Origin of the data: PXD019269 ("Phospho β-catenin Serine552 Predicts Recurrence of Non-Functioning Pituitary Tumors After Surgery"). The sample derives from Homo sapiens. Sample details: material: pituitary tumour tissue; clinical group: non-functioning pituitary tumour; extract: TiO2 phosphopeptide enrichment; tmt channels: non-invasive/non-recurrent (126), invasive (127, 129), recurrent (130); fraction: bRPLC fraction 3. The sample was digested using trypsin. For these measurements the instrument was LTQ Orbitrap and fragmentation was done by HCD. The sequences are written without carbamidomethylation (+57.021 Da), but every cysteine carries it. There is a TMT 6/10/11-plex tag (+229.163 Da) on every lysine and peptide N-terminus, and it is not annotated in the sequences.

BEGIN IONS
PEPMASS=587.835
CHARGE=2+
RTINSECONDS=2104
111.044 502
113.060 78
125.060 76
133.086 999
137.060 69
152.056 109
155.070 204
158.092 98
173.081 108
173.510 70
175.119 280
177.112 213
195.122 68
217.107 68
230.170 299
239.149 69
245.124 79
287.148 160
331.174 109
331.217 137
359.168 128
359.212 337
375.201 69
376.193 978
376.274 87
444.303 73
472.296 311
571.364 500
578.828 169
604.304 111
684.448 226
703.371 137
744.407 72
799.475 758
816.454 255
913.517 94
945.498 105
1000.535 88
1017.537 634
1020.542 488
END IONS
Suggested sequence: ELVLDNSR [secure]
Modifications: only the fixed ones
Calculated mass: 1173.6556 Da
Matched intensity: 53%
Backbone bonds with an ion: 7 of 7
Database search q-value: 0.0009
Taxon: Homo sapiens
Measured neutral mass: 1173.655 Da
Order taken from the database: none
Assigned peaks:
m/z 175.119: y(1) +R
m/z 376.193: y(3) +NS
m/z 604.304: y(5) +LD
m/z 703.371: y(6) +V
m/z 816.454: y(7) +L
m/z 359.212: b(1) +E
m/z 472.296: b(2) +L
m/z 571.364: b(3) +V
m/z 684.448: b(4) +L
m/z 799.475: b(5) +D
m/z 913.517: b(6) +N
m/z 158.092: y(1)-NH3
m/z 245.124: y(2)-NH3
m/z 359.168: y(3)-NH3
m/z 331.217: a(1)
m/z 444.303: a(2)
m/z 578.828: parent-H2O++
m/z 230.170: intact tag